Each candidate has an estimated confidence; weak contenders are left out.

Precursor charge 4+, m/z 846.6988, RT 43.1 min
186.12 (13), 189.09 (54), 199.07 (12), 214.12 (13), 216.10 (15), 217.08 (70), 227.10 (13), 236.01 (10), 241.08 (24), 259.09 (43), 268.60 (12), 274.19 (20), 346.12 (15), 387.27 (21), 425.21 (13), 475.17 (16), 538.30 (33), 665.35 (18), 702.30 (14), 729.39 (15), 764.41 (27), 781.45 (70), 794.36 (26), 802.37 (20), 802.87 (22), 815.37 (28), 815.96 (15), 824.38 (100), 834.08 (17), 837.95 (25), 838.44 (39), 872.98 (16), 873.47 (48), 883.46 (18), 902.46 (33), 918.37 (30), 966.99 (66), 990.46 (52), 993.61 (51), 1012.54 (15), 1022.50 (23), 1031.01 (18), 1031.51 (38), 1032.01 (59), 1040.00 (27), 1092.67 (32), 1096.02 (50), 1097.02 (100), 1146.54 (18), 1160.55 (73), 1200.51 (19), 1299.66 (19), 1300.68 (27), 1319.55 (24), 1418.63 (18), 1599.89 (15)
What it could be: {"YQYHPGGDPNAPLKDAPSAVNVVVIPNVNLPK": "highly likely, 90%"}
Modified residues: none; Formula: C154H239N41O45; Bond coverage: 8 of 31; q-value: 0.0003; Source protein: Uncharacterized protein (CTHT_0012320, G0S147); Order not fixed by the main ion series: Y1-D8, P9-A11, P12-A19, V24-I25, P26-K32
Fragment ions:
| m/z | ion |
|---|---|
| 425.21 | int PNVN |
| 538.30 | int PNVNL |
| 781.45 | y7+ |
| 918.37 | b8+ |
| 990.46 | b19++ |
| 993.61 | y9+ |
| 1040.00 | b20++ |
| 1092.67 | y10+ |
| 1097.02 | b21++ |
| 1200.51 | b11+ |

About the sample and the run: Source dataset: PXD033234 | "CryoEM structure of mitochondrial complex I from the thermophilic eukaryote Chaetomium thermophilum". Organism of origin: Thermochaetoides thermophila. Sample details: material: purified mitochondrial complex I. The digest was prepared with trypsin. Fragmentation: HCD; instrument: Orbitrap Fusion Lumos.